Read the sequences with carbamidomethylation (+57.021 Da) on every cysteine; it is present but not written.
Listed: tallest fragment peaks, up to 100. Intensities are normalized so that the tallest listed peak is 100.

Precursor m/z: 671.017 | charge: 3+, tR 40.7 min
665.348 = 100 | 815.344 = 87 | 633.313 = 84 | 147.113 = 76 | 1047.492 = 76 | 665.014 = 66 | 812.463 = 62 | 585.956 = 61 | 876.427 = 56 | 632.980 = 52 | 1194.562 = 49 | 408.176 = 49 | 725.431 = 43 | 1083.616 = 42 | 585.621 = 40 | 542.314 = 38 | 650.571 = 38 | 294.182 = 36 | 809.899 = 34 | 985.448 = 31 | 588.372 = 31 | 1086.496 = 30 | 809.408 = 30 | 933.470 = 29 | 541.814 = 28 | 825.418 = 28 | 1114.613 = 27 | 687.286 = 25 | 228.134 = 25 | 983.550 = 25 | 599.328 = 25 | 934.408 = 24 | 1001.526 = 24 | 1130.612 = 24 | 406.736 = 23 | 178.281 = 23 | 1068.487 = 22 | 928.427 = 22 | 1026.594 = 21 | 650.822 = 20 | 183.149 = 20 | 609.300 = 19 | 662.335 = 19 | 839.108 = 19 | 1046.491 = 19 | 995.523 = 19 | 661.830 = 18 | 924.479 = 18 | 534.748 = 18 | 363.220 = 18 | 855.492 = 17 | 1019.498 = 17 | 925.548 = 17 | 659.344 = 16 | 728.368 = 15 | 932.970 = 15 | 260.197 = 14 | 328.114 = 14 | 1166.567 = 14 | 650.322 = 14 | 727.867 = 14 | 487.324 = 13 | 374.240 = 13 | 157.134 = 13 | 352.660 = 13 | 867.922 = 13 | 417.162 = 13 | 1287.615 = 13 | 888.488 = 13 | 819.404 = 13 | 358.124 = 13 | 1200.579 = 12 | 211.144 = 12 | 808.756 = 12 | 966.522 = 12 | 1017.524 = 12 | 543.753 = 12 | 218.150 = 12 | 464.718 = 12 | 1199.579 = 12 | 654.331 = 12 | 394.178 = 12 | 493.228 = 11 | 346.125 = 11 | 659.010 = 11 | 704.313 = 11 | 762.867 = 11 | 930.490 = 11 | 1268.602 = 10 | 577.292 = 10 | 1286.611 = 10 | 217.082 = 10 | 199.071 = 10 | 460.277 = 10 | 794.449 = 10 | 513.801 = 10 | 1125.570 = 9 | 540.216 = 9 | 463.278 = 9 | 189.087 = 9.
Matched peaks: 147.11 -> y(1) | 260.20 -> y(2) | 374.24 -> y(3) | 487.32 -> y(4) | 588.37 -> y(5) | 725.43 -> y(6) | 363.22 -> y(6)++ | 812.46 -> y(7) | 406.74 -> y(7)++ | 925.55 -> y(8) | 463.28 -> y(8)++ | 1026.59 -> y(9) | 513.80 -> y(9)++ | 1083.62 -> y(10) | 542.31 -> y(10)++ | 540.22 -> b(4) | 687.29 -> b(5) | 815.34 -> b(6) | 408.18 -> b(6)++ | 928.43 -> b(7) | 464.72 -> b(7)++ | 985.45 -> b(8) | 493.23 -> b(8)++ | 1086.50 -> b(9) | 543.75 -> b(9)++ | 1199.58 -> b(10) | 1286.61 -> b(11) | 762.87 -> b(13)++ | 819.40 -> b(14)++ | 876.43 -> b(15)++ | 932.97 -> b(16)++ | 794.45 -> y(7)-H2O | 1068.49 -> b(9)-H2O | 534.75 -> b(9)-H2O++ | 1268.60 -> b(11)-H2O | 867.92 -> b(15)-NH3++ | 665.01 -> prec-H2O+++ | 665.35 -> prec-NH3+++ | 228.13 -> internal LN | 933.47 -> b(16)++ 13C | 1200.58 -> b(10) 13C | 1287.62 -> b(11) 13C
Suggested sequence: DRDH[Oxidation]FQLGTLSHTLNIK
Estimated probability: 0.70
Next best: other - 0.30

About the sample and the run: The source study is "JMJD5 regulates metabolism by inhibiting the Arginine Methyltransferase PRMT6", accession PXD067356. The study's record names Homo sapiens and Mus musculus. PAC digest on HILIC beads (KingFisher) with trypsin; nanoLC on 25 cm Aurora C18 column, 70 min gradient; Orbitrap Fusion Lumos, DIA mode (45 windows). Recorded for this sample: genotype: JMJD5 wild type. Digestion was done with trypsin. The fragmentation method was HCD, and the measurements were made on Orbitrap Fusion Lumos.